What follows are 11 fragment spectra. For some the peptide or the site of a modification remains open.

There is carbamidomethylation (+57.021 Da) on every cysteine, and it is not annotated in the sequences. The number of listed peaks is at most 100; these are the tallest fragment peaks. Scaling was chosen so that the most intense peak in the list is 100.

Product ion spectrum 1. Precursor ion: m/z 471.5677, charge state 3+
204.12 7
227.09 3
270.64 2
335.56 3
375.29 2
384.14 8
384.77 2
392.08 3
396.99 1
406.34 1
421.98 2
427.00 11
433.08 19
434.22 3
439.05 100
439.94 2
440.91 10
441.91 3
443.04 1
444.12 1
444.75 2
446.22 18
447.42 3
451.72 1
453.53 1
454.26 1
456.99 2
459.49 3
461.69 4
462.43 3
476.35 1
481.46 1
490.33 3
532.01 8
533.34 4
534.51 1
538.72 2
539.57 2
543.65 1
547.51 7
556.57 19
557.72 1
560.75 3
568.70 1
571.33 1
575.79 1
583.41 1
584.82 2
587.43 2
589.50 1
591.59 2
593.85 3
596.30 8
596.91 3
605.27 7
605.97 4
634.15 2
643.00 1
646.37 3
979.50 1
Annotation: 204.12 y2 | 646.37 y6 | 440.91 b7^2+ | 490.33 b8^2+ | 605.27 b10^2+ | 227.09 b4-98^2+ | 335.56 b6-98^2+ | 392.08 b7-98^2+ | 532.01 b9-18^2+ | 556.57 b10-98^2+ | 596.30 b10-18^2+ | 584.82 b11-98^2+ | 384.14 b3 or b6^2+ | 439.05 p-98^3+
Best candidate: RRAS[Phospho]SEIVTEGK [moderate]; else RRASS[Phospho]EIVTEGK [very weak]
Too few site-determining ions to place the modification firmly.
Protein match: Sentrin-specific protease 7 (Senp7, Q8BUH8)
Protein positions: 9-20
Protein's organism: Mus musculus
Neutral mass: 1411.681 Da

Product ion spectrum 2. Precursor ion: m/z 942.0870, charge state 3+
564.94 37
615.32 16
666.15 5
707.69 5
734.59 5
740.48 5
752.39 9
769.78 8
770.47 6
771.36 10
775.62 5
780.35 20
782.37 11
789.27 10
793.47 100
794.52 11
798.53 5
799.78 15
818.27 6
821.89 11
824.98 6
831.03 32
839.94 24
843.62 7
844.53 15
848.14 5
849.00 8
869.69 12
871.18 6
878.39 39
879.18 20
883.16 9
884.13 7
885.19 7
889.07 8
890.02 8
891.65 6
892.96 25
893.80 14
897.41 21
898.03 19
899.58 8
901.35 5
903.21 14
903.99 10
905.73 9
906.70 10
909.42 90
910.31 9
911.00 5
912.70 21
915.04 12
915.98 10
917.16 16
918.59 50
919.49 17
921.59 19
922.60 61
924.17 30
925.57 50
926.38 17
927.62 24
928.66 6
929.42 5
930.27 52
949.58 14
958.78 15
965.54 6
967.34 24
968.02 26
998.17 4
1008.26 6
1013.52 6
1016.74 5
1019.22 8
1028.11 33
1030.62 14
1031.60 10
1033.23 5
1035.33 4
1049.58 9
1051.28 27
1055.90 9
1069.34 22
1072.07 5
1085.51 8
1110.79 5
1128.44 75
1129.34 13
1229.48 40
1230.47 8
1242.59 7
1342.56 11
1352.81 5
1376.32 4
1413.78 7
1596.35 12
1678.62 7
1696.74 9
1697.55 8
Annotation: 793.47 y7 | 1128.44 y10 | 564.94 y10^2+ | 1229.48 y11 | 615.32 y11^2+ | 1342.56 y12 | 1413.78 y13 | 878.39 y17^2+ | 1028.11 y20^2+ | 899.58 y26^3+ | 918.59 y27^3+ | 770.47 b8 | 1069.34 b11 | 798.53 b17^2+ | 1696.74 b18 | 897.41 b19^2+ | 925.57 b20^2+ | 799.78 b18-98^2+ | 839.94 b18-18^2+ | 967.34 b21-98^2+ | 1055.90 b22-18^2+ | 752.39 y15-98^2+ or b8-18 | 909.42 p-98^3+ | 794.52 y7 M+1 | 1129.34 y10 M+1 | 1230.47 y11 M+1 | 1697.55 b18 M+1
Best candidate: AGKS[Phospho]GTSTPTTPGSTAITPGT[Phospho]PPSYSSR [very weak]; else AGKSGTST[Phospho]PTTPGSTAITPGT[Phospho]PPSYSSR [very weak]; else AGKSGTS[Phospho]TPTTPGSTAITPGT[Phospho]PPSYSSR [very weak]; else AGKSGT[Phospho]STPTTPGSTAITPGT[Phospho]PPSYSSR [very weak]
Too few site-determining ions to place the modification firmly.
Protein match: Microtubule-associated protein 2 (Map2, P20357)
Protein positions: 1589-1616
Protein's organism: Mus musculus
Neutral mass: 2823.239 Da

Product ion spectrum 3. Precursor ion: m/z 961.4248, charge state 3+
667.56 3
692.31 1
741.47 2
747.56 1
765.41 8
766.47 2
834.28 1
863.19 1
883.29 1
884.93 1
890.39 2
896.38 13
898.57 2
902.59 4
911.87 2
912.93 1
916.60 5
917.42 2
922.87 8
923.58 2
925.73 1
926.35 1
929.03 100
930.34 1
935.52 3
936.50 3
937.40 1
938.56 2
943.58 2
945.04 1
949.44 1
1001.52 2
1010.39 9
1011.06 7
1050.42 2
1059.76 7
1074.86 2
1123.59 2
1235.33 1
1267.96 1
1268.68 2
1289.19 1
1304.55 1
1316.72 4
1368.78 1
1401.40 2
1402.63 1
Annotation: 765.41 y6 | 935.52 y8 | 1316.72 y22^2+ | 667.56 y6-98 | 916.60 b8-98 | 1010.39 b17^2+ or b18-98^2+ | 929.03 p-98^3+ | 917.42 b8-98 M+1
Best candidate: HIKEEPLS[Phospho]EEEPCTSTAVPS[Phospho]PEKK [moderate]; else HIKEEPLSEEEPCTS[Phospho]TAVPS[Phospho]PEKK [very weak]
Too few site-determining ions to place the modification firmly.
Protein match: Nucleolar protein 58 (Nop58, Q6DFW4)
Protein positions: 502-525
Protein's organism: Mus musculus
Neutral mass: 2881.253 Da

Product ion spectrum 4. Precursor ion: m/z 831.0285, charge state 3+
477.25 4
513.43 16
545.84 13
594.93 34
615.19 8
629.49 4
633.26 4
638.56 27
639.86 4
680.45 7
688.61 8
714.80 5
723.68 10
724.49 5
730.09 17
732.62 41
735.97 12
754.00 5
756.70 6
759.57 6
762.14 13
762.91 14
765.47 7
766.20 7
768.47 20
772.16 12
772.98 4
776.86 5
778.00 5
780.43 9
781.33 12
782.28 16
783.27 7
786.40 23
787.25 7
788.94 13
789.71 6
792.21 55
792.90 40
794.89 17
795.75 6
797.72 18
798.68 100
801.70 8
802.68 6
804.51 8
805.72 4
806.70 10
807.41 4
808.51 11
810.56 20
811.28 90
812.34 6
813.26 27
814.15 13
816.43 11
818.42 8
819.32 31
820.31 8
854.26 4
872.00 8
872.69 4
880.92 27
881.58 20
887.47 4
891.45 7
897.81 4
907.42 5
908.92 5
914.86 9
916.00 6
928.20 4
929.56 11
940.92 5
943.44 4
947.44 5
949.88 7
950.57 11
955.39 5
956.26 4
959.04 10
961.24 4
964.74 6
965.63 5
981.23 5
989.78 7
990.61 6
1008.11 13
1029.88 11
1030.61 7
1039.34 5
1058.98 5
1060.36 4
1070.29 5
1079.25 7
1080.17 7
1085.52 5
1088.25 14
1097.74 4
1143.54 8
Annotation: 513.43 y4 | 594.93 y10^2+ | 638.56 y11^2+ | 732.62 y13^2+ | 788.94 y14^2+ | 880.92 y16^2+ | 1008.11 y18^2+ | 1088.25 y19^2+ | 768.47 y20^3+ | 477.25 b4 | 813.26 b15^2+ | 959.04 y18-98^2+ | 633.26 b6-98 | 811.28 b7-17 | 940.92 b18-98^2+ | 798.68 p-98^3+
Best candidate: TSQCSS[Phospho]PSLSTSPGS[Phospho]PTRPQIR [weak]; else TSQCS[Phospho]SPSLSTSPGS[Phospho]PTRPQIR [very weak]; else TSQCSS[Phospho]PSLSTS[Phospho]PGSPTRPQIR [very weak]; else TSQCSS[Phospho]PSLSTSPGSPT[Phospho]RPQIR [very weak]
Too few site-determining ions to place the modification firmly.
Protein match: Zinc finger E-box-binding homeobox 1 (Zeb1, Q64318)
Protein positions: 288-309
Protein's organism: Mus musculus
Neutral mass: 2490.064 Da

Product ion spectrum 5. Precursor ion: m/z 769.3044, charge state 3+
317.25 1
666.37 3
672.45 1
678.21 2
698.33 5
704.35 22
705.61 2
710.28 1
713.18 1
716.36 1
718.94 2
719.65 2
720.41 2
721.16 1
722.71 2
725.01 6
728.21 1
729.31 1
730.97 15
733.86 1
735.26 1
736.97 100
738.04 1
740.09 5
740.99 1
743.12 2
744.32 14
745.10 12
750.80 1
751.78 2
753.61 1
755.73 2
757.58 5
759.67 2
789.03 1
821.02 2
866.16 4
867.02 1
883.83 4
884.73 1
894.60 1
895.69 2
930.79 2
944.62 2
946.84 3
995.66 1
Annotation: 666.37 y6 | 740.09 y14-98^2+ | 946.84 b18-98^2+ | 736.97 p-98^3+
Best candidate: SSEDS[Phospho]GSRKGSSS[Phospho]EVFSDAAR [very weak]; else SSEDSGSRKGS[Phospho]SS[Phospho]EVFSDAAR [very weak]; else SSEDS[Phospho]GSRKGSS[Phospho]SEVFSDAAR [very weak]; else SSEDS[Phospho]GSRKGS[Phospho]SSEVFSDAAR [very weak]
Too few site-determining ions to place the modification firmly.
Neutral mass: 2304.891 Da

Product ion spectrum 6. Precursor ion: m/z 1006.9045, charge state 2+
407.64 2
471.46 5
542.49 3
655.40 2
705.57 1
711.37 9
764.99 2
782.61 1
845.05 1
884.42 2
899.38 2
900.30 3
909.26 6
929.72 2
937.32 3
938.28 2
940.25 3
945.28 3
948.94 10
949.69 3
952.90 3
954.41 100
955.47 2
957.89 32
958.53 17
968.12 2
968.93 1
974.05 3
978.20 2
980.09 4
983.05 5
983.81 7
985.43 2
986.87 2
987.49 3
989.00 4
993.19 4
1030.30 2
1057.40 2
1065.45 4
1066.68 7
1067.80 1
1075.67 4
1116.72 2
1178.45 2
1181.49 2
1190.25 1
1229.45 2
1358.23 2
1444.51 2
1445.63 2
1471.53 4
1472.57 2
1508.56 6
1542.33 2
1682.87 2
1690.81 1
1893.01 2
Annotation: 471.46 y4 | 1508.56 y13 | 1471.53 b12 | 1690.81 y15-98 | 1444.51 b13-98 | 957.89 p-98^2+ | 1472.57 b12 M+1
Best candidate: HSS[Phospho]LPTES[Phospho]DEDIAPAQR [weak]; else HS[Phospho]SLPTES[Phospho]DEDIAPAQR [very weak]
Too few site-determining ions to place the modification firmly.
Protein match: AP-3 complex subunit delta-1 (Ap3d1, O54774)
Protein positions: 753-769
Protein's organism: Mus musculus
Neutral mass: 2011.794 Da

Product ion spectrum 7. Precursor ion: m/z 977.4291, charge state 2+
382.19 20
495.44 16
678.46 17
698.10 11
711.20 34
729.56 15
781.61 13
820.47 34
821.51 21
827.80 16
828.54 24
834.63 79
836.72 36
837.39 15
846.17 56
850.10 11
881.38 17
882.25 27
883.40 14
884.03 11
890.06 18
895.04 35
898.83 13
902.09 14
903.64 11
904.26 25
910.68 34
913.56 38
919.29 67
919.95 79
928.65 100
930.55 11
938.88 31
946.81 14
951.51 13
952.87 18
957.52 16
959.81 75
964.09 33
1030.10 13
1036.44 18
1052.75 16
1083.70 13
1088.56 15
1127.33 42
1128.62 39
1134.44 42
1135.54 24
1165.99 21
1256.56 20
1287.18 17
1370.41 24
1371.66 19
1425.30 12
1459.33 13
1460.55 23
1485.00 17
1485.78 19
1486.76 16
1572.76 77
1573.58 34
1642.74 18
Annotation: 382.19 y3 | 495.44 y4 | 820.47 y7 | 957.52 y8 | 1127.33 y10 | 1256.56 y11 | 1370.41 y12 | 1485.78 y13 | 698.10 b6 | 1134.44 b10 | 1572.76 b14 | 834.63 y15-98^2+ | 1036.44 b10-98 | 1642.74 b15-17 | 781.61 b15-98^2+ | 928.65 p-98^2+ | 821.51 y7 M+1 | 1135.54 b10 M+1 | 1486.76 y13 M+1 | 1573.58 b14 M+1
Best candidate: TSS[Phospho]LDNEGLHPDLLSFE [strong]; else TS[Phospho]SLDNEGLHPDLLSFE [very weak]
Too few site-determining ions to place the modification firmly.
Formula: C81H125N20O34P
Monoisotopic mass: 1952.8405 Da
Mass error: +1.6 ppm
Bond coverage: 8 of 16
Protein match: Predicted gene 7694 (Gm7694, J3QNH8)
Protein positions: 254-270
Protein's organism: Mus musculus
Neutral mass: 1952.844 Da

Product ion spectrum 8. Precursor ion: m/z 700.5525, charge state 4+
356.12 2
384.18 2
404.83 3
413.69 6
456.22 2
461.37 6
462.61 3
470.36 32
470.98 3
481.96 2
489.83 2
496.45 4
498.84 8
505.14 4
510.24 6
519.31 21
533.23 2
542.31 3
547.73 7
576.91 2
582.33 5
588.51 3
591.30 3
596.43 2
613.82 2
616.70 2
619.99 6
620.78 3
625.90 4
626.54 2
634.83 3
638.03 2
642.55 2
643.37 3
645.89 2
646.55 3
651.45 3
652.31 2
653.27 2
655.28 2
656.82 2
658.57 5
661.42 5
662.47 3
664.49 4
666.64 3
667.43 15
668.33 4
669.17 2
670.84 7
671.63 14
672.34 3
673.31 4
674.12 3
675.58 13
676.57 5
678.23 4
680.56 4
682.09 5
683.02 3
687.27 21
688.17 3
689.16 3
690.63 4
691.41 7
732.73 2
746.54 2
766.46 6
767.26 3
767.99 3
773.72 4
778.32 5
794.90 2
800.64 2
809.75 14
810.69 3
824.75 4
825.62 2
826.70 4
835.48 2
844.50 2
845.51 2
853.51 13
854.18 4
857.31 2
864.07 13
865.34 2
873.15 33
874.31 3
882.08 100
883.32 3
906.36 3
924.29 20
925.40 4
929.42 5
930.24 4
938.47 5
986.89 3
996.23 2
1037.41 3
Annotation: 675.58 y5 | 853.51 y15^2+ | 924.29 b8 | 519.31 b9^2+ | 873.15 y16-18^2+ | 596.43 b6-98 | 470.36 b9-98^2+ | 809.75 y14^2+ or b7 | 882.08 y16^2+ or y24^3+ | 676.57 y5 M+1 | 925.40 b8 M+1
Best candidate: RSAS[Phospho]PDDDLGSSNWEAADLGNEERK [moderate]; else RS[Phospho]ASPDDDLGSSNWEAADLGNEERK [very weak]
Too few site-determining ions to place the modification firmly.
Protein match: Small acidic protein (Smap, Q9R0P4)
Protein positions: 14-38
Protein's organism: Mus musculus
Neutral mass: 2798.181 Da

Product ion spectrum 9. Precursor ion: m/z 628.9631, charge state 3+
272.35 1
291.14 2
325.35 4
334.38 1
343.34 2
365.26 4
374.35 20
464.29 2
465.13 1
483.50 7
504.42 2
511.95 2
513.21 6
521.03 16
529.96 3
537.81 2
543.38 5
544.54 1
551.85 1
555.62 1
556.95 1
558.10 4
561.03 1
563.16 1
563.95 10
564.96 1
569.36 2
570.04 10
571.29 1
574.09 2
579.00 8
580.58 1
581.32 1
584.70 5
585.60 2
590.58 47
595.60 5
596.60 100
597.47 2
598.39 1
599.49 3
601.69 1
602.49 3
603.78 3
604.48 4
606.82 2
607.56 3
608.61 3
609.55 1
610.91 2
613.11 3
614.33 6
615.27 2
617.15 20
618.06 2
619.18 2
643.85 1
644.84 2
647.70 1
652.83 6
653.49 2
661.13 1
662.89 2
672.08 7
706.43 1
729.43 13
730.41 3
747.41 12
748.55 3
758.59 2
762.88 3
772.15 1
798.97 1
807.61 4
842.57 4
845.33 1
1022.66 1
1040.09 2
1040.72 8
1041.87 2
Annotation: 543.38 y5 | 729.43 y7 | 365.26 y7^2+ | 842.57 y8 | 1040.72 y10 | 521.03 y10^2+ | 652.83 y12^2+ | 579.00 b9^2+ | 607.56 b10^2+ | 747.41 b6-98 | 374.35 b6-98^2+ | 529.96 b9-98^2+ | 570.04 b9-18^2+ | 762.88 b13-18^2+ | 596.60 p-98^3+ | 544.54 y5 M+1 | 730.41 y7 M+1 | 748.55 b6-98 M+1 | 1041.87 y10 M+1
Best candidate: RTRS[Phospho]PS[Phospho]PTLGESLAPR [strong]; else RT[Phospho]RSPS[Phospho]PTLGESLAPR [very weak]
Too few site-determining ions to place the modification firmly.
Formula: C72H127N25O30P2
Monoisotopic mass: 1883.8656 Da
Mass error: +1.0 ppm
Bond coverage: 6 of 15
Protein match: Pleckstrin homology-like domain family B member 1 (Phldb1, Q6PDH0)
Protein positions: 517-532
Protein's organism: Mus musculus
Neutral mass: 1883.867 Da

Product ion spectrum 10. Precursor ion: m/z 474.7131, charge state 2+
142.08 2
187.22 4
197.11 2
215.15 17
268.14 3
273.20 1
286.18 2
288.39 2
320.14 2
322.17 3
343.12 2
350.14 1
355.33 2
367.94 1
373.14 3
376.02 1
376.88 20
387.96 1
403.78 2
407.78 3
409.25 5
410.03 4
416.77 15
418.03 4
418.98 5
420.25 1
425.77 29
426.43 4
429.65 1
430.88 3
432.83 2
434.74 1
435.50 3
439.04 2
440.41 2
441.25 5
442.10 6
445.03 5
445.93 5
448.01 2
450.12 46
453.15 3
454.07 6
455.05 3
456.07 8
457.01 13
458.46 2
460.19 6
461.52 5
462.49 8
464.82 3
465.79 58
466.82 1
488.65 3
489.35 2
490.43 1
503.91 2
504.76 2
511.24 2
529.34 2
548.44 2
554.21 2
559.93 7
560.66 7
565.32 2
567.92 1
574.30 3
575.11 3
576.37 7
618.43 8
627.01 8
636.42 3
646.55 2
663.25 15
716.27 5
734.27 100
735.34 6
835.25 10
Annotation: 322.17 y2 | 663.25 y5 | 734.27 y6 | 835.25 y7 | 215.15 b2 | 373.14 b4 | 460.19 b5 | 565.32 y5-98 | 636.42 y6-98 | 716.27 y6-18 | 197.11 b2-18 | 268.14 b3-18 | 529.34 b6-98 | 187.22 a2 | 425.77 p-98^2+ | 465.79 p-18^2+ | 735.34 y6 M+1
Best candidate: ITASSS[Phospho]FR [weak]; else ITASS[Phospho]SFR [very weak]
Too few site-determining ions to place the modification firmly.
Protein match: Endophilin-A2 (Sh3gl1, Q62419)
Protein positions: 283-290
Protein's organism: Mus musculus
Neutral mass: 947.412 Da

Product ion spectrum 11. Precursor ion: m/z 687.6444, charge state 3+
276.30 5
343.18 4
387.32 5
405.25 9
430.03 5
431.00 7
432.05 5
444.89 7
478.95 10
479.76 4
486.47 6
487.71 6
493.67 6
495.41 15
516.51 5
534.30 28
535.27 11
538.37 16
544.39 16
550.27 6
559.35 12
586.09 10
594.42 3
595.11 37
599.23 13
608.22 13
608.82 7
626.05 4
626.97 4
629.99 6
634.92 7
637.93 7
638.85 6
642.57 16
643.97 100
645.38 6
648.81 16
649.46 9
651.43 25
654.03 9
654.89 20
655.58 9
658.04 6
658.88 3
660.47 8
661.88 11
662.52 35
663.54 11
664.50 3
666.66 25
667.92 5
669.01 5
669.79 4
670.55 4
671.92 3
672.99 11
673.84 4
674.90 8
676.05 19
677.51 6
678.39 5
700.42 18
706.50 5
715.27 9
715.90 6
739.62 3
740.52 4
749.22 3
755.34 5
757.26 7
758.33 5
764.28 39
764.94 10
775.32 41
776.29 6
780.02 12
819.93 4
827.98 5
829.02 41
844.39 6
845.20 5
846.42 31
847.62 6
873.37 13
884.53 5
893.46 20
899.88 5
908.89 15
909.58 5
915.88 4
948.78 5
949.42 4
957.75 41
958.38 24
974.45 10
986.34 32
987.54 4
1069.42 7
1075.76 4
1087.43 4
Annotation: 276.30 y2 | 405.25 y3 | 534.30 y4 | 662.52 y5 | 775.32 y6 | 846.42 y7 | 974.45 y8 | 538.37 y9^2+ | 827.98 y14^2+ | 873.37 b7 | 986.34 b8 | 1087.43 b9 | 544.39 b9^2+ | 608.22 b10^2+ | 643.97 b11^2+ | 700.42 b12^2+ | 764.28 b13^2+ | 829.02 b14^2+ | 893.46 b15^2+ | 957.75 b16^2+ | 478.95 y8-18^2+ | 444.89 b8-98^2+ | 495.41 b9-98^2+ | 559.35 b10-98^2+ | 599.23 b10-18^2+ | 651.43 b12-98^2+ | 715.27 b13-98^2+ | 780.02 b14-98^2+ | 844.39 b15-98^2+ | 908.89 b16-98^2+ | 595.11 y10^2+ or b11-98^2+ | 535.27 y4 M+1 | 663.54 y5 M+1 | 776.29 y6 M+1 | 987.54 b8 M+1
Best candidate: RSYSS[Phospho]PDITQALQEEEK [weak]; else RSYS[Phospho]SPDITQALQEEEK [very weak]; else RS[Phospho]YSSPDITQALQEEEK [very weak]
Too few site-determining ions to place the modification firmly.
Protein match: Ubiquitin carboxyl-terminal hydrolase 8 (Usp8, Q80U87)
Protein positions: 677-693
Protein's organism: Mus musculus
Neutral mass: 2059.911 Da

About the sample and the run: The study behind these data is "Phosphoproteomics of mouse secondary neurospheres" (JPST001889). The sample was sourced from Mus musculus. Digest: trypsin. The spectra were recorded on LTQ Orbitrap. Fragment masses are of low resolution, good to about 0.5 m/z.